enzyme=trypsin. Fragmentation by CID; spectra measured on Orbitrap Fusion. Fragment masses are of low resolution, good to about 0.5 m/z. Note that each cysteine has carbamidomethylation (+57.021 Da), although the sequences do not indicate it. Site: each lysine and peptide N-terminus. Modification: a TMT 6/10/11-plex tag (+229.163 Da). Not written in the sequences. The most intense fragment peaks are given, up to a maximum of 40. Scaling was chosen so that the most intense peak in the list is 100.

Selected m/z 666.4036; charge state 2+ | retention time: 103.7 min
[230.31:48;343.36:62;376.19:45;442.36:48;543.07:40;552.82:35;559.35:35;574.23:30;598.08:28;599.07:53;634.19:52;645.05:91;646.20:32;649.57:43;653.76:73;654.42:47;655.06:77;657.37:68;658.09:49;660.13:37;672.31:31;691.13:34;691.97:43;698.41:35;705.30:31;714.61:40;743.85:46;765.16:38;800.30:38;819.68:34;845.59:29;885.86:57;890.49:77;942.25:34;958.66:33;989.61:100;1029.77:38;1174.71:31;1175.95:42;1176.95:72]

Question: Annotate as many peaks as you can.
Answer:
- 705.30: y6
- 819.68: y7
- 890.49: y8
- 989.61: y9
- 343.36: b1
- 442.36: b2
- 698.41: b5
- 845.59: b6
- 958.66: b7
- 1029.77: b8
- 657.37: parent-H2O(2+)

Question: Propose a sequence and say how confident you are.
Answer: LVANAFLAQR - very strong

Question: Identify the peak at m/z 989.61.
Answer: m/z 989.61, ion y9, the last 9 residues (VANAFLAQR), charge 1+.

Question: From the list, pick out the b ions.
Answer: b1, b2, b5, b6, b7 and b8.